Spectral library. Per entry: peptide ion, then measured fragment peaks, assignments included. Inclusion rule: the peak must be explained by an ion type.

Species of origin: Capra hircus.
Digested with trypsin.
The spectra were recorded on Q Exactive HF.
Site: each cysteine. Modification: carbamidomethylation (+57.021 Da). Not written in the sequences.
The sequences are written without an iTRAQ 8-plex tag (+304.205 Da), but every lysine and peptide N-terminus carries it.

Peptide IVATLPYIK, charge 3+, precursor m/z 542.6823
mz:136.075 ab:18 imm. Y
mz:418.292 ab:89 b1
mz:451.313 ab:100 y1
mz:517.362 ab:41 b2
mz:564.398 ab:31 y2
mz:588.400 ab:38 b3
mz:671.432 ab:40 b4-H2O
mz:689.449 ab:19 b4
mz:727.464 ab:13 y3
mz:824.504 ab:16 y4
Reliability: near certain

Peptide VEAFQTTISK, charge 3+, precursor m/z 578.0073
mz:101.071 ab:27 imm. Q
mz:102.055 ab:7 imm. E
mz:276.134 ab:9 int(FQ)
mz:305.208 ab:18 cleaved tag
mz:376.284 ab:7 a1
mz:404.277 ab:41 b1
mz:451.314 ab:29 y1
mz:505.329 ab:7 a2
mz:533.320 ab:66 b2
mz:538.346 ab:65 y2
mz:576.361 ab:10 a3
mz:604.357 ab:100 b3
mz:651.431 ab:13 y3
mz:723.433 ab:12 a4
mz:751.425 ab:38 b4
mz:853.530 ab:5 y5
mz:879.484 ab:13 b5
mz:962.525 ab:7 b6-H2O
Reliability: near certain

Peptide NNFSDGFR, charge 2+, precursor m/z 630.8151
mz:112.087 ab:9 imm. R-NH3
mz:158.093 ab:37 y1-NH3
mz:175.119 ab:75 y1
mz:305.161 ab:16 y2-NH3
mz:322.187 ab:30 y2
mz:362.184 ab:7 y3-NH3
mz:379.210 ab:100 y3
mz:419.253 ab:14 b1
mz:533.296 ab:18 b2
mz:842.363 ab:18 y7
Reliability: very likely

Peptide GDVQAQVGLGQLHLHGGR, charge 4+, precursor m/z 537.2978
mz:101.071 ab:38 imm. Q
mz:110.071 ab:20 imm. H
mz:112.087 ab:3 imm. R-NH3
mz:143.118 ab:12 int(GL-CO)
mz:158.093 ab:3 y1-NH3
mz:171.113 ab:9 int(GL)
mz:175.119 ab:7 y1
mz:186.087 ab:7 int(GQ)
mz:200.103 ab:14 int(QA)
mz:200.139 ab:4 int(VQ-CO)
mz:223.156 ab:5 int(LH-CO)
mz:228.134 ab:7 int(VQ)
mz:251.151 ab:9 int(LH)
mz:289.162 ab:20 y3
mz:299.172 ab:4 int(VQA)
mz:338.687 ab:8 y6++
mz:356.194 ab:3 int(AQVG)
mz:362.230 ab:8 b1
mz:388.212 ab:4 int(HLH)
mz:395.227 ab:4 y7++
mz:409.193 ab:5 y4-NH3
mz:426.221 ab:31 y4
mz:477.257 ab:100 b2
mz:479.256 ab:3 y9-NH3++
mz:487.767 ab:9 y9++
mz:539.305 ab:24 y5
mz:544.309 ab:3 y10++
mz:548.329 ab:4 a3
mz:572.820 ab:8 y11++
mz:576.326 ab:30 b3
mz:659.335 ab:3 y6-NH3
mz:676.365 ab:28 y6
mz:704.383 ab:25 b4
mz:775.421 ab:9 b5
mz:789.447 ab:13 y7
mz:903.479 ab:5 b6
mz:917.512 ab:3 y8
mz:974.529 ab:12 y9
mz:1144.642 ab:7 y11
Reliability: near certain